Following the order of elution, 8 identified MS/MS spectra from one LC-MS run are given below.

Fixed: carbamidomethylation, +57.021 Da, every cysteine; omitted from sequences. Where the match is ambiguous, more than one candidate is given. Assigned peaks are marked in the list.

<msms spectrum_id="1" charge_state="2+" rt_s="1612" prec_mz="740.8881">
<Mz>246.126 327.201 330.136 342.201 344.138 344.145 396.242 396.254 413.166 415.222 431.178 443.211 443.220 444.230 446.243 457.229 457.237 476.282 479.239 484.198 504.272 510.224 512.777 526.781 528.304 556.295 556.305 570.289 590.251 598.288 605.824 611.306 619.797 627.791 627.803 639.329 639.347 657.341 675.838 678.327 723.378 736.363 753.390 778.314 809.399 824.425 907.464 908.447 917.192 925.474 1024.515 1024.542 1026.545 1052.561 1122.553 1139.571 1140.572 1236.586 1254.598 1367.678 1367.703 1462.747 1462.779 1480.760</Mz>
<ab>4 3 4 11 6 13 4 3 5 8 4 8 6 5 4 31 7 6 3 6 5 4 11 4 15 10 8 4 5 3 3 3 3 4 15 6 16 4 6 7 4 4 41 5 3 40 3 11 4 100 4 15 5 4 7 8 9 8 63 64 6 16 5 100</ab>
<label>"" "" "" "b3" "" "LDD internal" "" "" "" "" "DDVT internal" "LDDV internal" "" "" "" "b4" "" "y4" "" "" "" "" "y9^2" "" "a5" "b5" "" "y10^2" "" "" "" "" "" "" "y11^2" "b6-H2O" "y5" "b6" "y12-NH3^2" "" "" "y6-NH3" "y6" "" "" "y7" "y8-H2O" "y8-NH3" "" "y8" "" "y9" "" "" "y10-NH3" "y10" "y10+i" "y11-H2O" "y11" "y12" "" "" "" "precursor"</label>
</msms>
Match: ILDDVTANYNSKK (prob. 99%)

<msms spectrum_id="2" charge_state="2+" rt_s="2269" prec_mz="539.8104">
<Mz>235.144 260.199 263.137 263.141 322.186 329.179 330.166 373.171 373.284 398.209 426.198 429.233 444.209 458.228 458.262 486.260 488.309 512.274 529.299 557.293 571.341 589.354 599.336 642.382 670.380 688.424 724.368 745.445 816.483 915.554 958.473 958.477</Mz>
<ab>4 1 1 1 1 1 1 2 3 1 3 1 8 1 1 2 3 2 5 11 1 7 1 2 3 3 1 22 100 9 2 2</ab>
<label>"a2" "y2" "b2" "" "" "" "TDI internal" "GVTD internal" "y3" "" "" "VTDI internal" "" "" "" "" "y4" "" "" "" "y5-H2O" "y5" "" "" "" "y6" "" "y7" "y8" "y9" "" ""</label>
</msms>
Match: YVAGVTDIIK (prob. 99%)

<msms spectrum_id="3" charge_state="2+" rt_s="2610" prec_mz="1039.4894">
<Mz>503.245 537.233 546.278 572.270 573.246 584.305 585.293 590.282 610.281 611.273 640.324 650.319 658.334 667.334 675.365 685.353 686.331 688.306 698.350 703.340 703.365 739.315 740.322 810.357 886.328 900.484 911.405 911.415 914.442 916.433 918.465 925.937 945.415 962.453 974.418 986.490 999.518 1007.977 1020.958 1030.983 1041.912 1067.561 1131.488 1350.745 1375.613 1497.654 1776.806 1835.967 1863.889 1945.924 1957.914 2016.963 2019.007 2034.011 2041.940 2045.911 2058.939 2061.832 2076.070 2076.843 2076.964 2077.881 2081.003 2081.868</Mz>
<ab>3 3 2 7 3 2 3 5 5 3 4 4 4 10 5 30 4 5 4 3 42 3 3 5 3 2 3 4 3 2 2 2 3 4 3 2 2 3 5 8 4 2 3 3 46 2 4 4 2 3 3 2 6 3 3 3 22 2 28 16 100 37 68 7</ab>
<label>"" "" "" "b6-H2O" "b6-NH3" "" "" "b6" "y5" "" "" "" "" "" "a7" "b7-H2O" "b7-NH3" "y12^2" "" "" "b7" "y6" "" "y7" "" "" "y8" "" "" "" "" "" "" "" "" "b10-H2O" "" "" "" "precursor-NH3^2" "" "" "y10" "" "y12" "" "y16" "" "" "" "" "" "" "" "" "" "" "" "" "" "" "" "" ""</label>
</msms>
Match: TVTSSNIPFGYTAEGCFAR (prob. 90%)

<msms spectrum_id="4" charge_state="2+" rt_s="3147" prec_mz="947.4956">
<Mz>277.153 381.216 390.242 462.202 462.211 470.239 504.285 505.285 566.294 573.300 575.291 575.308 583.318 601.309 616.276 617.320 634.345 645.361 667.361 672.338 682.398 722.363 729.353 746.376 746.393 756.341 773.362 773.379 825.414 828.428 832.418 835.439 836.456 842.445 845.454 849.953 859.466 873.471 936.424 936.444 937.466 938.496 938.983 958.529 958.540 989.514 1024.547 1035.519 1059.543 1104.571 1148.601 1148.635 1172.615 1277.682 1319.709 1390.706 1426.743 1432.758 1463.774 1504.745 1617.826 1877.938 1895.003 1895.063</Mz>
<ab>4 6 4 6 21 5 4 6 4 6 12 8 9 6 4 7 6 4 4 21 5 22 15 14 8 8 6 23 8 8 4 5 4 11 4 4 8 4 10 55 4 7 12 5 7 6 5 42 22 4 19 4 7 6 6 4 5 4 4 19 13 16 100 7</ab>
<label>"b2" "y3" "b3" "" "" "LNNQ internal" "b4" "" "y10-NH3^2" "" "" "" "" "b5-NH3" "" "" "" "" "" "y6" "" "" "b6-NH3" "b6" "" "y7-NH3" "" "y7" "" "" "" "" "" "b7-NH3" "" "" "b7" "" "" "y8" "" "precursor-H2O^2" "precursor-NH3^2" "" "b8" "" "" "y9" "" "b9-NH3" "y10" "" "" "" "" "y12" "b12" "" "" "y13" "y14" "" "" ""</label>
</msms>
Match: YILNNQIVYTGFSSFK (prob. 99%)

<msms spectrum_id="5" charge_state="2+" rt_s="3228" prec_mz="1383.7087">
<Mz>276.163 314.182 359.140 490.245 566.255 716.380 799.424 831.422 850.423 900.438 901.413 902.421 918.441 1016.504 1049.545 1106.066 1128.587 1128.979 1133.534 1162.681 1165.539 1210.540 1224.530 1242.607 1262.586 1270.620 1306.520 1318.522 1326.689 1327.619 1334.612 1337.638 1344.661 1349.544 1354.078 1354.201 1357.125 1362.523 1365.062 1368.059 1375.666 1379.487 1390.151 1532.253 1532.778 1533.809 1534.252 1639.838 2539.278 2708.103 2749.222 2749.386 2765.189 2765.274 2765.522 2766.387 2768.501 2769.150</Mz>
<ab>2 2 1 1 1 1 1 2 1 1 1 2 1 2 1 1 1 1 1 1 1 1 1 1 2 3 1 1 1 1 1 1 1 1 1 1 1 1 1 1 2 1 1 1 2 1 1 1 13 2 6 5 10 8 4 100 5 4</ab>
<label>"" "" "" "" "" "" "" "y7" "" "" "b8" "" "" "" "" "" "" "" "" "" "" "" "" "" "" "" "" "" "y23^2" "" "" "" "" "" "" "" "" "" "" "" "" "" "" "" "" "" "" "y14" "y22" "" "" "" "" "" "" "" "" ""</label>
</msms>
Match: NLPNM[Oxidation]SEVIINPQLENIVQNVDEK (prob. 90%)

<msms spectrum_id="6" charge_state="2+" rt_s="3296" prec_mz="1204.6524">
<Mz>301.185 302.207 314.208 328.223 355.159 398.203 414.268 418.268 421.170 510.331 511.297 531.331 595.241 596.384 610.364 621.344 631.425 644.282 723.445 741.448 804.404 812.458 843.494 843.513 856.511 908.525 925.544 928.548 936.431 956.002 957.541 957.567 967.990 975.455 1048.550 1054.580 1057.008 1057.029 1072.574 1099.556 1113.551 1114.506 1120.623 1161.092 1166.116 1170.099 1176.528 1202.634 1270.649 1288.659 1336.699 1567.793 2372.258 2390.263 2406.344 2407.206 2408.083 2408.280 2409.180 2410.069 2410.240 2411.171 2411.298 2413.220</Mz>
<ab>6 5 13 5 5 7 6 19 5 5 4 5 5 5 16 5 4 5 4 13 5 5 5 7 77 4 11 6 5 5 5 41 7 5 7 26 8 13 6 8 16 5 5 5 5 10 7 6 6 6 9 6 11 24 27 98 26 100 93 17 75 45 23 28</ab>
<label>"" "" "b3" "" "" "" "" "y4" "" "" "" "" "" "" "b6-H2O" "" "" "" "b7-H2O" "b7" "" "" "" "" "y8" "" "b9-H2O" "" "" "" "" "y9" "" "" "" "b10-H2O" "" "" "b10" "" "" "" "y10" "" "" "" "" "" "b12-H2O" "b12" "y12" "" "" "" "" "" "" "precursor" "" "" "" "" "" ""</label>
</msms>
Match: SLIVSQLTTEESYTPEIVTGLK (prob. 90%)

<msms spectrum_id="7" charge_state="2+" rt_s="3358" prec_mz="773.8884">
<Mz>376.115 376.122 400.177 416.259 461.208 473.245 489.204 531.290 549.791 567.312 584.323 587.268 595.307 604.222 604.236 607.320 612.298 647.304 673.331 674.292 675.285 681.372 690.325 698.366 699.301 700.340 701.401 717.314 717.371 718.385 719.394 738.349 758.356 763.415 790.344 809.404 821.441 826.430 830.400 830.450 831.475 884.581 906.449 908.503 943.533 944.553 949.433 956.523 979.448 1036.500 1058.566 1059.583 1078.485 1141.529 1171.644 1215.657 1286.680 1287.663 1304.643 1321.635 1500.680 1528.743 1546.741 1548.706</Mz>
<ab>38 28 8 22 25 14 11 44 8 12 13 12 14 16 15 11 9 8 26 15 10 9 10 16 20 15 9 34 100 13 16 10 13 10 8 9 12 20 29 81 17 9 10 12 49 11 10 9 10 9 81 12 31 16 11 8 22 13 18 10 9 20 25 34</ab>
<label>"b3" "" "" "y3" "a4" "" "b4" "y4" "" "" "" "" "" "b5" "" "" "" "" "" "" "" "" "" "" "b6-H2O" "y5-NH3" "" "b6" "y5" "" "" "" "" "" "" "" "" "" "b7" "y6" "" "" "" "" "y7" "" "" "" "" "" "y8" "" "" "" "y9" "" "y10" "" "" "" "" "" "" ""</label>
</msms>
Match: MEDIDLLWDIQR (prob. 99%)

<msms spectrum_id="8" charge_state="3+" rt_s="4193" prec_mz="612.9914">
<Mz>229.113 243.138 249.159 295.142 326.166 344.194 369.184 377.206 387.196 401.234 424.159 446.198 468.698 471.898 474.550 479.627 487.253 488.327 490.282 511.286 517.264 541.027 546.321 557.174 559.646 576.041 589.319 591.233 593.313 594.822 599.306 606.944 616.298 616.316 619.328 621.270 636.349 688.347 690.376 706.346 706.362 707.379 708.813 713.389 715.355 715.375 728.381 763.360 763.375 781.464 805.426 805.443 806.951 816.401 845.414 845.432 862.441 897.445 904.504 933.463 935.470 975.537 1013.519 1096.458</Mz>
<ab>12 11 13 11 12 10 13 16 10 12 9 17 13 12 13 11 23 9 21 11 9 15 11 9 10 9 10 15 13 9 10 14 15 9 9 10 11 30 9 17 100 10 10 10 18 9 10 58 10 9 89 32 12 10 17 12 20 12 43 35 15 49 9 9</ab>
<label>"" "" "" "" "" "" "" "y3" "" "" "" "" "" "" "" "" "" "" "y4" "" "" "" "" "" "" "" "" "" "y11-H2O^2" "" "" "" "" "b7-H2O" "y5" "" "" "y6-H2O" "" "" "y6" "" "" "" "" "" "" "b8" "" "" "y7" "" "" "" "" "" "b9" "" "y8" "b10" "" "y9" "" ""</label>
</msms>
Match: AFASGTVEVAVVSEIETK (prob. 90%)

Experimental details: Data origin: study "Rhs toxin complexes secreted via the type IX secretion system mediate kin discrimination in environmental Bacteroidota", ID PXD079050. Origin (species): Chryseobacterium nematophagum. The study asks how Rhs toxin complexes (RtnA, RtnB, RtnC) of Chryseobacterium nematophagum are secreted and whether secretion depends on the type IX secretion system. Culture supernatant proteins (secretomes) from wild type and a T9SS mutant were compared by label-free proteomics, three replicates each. Overnight culture supernatants were filtered and proteins precipitated with TCA, then digested with trypsin by FASP. Peptides were run by nanoLC on a C18 Aurora column coupled to a timsTOF HT in DDA-PASEF mode. Conditions of this sample: material: culture supernatant (secreted proteins); time: overnight culture; extract: TCA precipitation. The protein sample was treated with trypsin for digestion. The experiment used timsTOF HT as its mass spectrometer.